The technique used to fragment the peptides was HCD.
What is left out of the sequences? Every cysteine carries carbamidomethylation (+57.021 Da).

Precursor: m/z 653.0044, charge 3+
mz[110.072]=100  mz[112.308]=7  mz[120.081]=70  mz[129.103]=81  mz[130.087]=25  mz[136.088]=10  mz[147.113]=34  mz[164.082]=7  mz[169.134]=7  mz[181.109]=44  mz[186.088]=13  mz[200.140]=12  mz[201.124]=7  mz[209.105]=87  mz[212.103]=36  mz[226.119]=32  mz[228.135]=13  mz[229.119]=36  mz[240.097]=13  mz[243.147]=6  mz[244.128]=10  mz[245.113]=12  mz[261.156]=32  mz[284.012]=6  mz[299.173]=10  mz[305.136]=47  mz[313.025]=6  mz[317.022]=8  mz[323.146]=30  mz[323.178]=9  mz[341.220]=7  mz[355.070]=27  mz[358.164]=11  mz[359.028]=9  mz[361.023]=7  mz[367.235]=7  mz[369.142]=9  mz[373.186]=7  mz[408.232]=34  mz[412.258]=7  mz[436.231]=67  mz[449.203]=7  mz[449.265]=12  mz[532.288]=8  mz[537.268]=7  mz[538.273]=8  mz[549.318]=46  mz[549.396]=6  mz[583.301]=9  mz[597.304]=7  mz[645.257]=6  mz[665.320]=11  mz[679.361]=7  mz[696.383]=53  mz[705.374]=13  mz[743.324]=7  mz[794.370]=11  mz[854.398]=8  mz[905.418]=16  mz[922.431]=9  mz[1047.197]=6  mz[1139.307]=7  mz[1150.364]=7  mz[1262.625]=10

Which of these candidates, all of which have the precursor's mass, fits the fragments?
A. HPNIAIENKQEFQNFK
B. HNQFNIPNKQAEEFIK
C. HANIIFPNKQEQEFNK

C

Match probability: 99%
Marked peaks: 110.072 -> Imm-H; 120.081 -> Imm-F; 129.103 -> y1-H2O; 130.087 -> y1-NH3; 147.113 -> y1; 181.109 -> a2; 186.088 -> internal-AN; 200.140 -> internal-NI-CO; 209.105 -> b2; 212.103 -> internal-PN; 228.135 -> internal-NI; 243.147 -> y2-H2O; 244.128 -> y2-NH3; 261.156 -> y2; 299.173 -> internal-ANI; 305.136 -> b3-H2O; 323.146 -> b3; 341.220 -> internal-NII; 408.232 -> y3; 412.258 -> internal-ANII; 436.231 -> b4; 532.288 -> b5-NH3; 537.268 -> y4; 549.318 -> b5; 597.304 -> internal-PNKQE; 665.320 -> y5; 679.361 -> b6-NH3; 696.383 -> b6; 794.370 -> y6; 922.431 -> y7